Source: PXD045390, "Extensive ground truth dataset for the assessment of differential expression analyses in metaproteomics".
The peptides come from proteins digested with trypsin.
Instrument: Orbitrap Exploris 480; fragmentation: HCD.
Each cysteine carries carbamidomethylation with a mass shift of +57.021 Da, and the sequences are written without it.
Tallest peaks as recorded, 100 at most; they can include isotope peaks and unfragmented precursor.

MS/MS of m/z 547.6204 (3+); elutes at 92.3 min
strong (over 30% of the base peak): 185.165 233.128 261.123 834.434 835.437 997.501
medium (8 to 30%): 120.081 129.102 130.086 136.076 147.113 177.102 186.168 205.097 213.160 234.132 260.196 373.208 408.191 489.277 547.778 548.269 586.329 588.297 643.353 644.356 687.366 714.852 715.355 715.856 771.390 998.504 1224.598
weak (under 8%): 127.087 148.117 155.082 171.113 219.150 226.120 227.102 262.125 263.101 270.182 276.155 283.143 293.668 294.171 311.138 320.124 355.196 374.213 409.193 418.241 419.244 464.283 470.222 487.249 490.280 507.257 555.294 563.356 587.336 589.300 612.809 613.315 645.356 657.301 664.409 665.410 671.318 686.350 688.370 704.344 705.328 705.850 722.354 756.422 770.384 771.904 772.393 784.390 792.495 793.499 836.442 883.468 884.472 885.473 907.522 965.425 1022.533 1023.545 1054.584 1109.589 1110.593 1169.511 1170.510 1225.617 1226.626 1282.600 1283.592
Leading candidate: VIGFDSDDKTVGFLK
Certainty: 0.99
Other candidates: none
Modified residues: none
Bond coverage: 13 of 14
Neutral mass: 1639.839 Da
Residues the ladder does not order: G12-F13
Peak identities: imm. F (120.081); y1-H2O (129.102); y1-NH3 (130.086); y1 (147.113); y1 isotope (148.117); a2 (185.165); a2 isotope (186.168); b2 (213.160); y2 (260.196); b3 (270.182); internal GFD (320.124); y4 (464.283); y10^2 (555.294); y5 (563.356); y11^2 (612.809); y11^2 isotope (613.315); y6 (664.409); y6 isotope (665.410); y12^2 (686.350); y13-H2O^2 (705.850); y13^2 (714.852); y13^2 isotope (715.355); y13^2 2nd isotope (715.856); y14^2 (771.390); y7 (792.495); y7 isotope (793.499); y8 (907.522); y9 (1022.533); y9 isotope (1023.545); y10 (1109.589); y10 isotope (1110.593); y11 (1224.598)
Probably mixed in: VSADHFLLLGPAGSVR, charge 3, m/z 546.97; its peaks: y4 (418.241); y5 (489.277); y6 (586.329); y7 (643.353); b6 (657.301); b7 (770.384); b8 (883.468)